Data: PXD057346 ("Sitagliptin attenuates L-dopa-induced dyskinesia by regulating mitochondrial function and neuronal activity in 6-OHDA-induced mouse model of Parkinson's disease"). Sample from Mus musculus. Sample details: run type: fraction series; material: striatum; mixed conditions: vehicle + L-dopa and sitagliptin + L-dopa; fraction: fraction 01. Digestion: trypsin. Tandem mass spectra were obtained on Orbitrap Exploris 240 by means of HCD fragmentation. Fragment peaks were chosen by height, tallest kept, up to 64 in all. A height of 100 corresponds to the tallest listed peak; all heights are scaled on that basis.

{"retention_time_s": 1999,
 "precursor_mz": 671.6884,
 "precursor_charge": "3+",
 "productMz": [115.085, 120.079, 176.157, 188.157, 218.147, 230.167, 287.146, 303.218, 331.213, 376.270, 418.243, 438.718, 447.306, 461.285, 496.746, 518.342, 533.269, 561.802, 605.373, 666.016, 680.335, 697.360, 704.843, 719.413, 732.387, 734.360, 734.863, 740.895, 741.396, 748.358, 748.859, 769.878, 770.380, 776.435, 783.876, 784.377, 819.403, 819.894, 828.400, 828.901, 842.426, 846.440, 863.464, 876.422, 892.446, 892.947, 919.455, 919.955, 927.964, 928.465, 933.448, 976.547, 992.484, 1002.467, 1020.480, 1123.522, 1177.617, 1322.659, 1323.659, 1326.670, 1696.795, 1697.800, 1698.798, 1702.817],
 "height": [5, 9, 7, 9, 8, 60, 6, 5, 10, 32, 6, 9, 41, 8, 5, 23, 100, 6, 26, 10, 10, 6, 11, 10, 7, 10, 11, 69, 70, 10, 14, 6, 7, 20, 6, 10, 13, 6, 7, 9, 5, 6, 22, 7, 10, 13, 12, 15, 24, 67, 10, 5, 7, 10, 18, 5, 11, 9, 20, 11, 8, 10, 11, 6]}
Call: (+229.16)-TSDFRGGSLSGNSAAK(+229.16)
Chance of being right: 0.99
Competing matches: none
Modifications: a TMT 6/10/11-plex tag on the N-terminus and a TMT 6/10/11-plex tag on K16; Theoretical neutral mass: 2012.0693 Da; Precursor mass error: -12.8 ppm; Intensity explained: 65%; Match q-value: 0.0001; Protein match: Brefeldin A-inhibited guanine nucleotide-exchange protein 3 (Arfgef3, Q3UGY8); Neutral mass: 2012.043 Da
Assigned peaks: 376.27 y(1), 447.31 y(2), 518.34 y(3), 605.37 y(4), 719.41 y(5), 776.44 y(6), 863.46 y(7), 976.55 y(8), 1177.62 y(11), 740.90 y(13) 2+, 331.21 b(1), 418.24 b(2), 533.27 b(3), 680.34 b(4), 704.84 b(12) 2+, 748.36 b(13) 2+, 783.88 b(14) 2+, 819.40 b(15) 2+, 846.44 y(7)-NH3, 732.39 y(13)-NH3 2+, 876.42 b(6)-NH3, 438.72 b(6)-NH3 2+, 933.45 b(7)-NH3, 1020.48 b(8)-NH3, 303.22 a(1), 666.02 precursor-NH3 3+, 120.08 imm(F), 230.17 cleaved tag, 741.40 y(13) 2+ M+1, 748.86 b(13) 2+ M+1, 784.38 b(14) 2+ M+1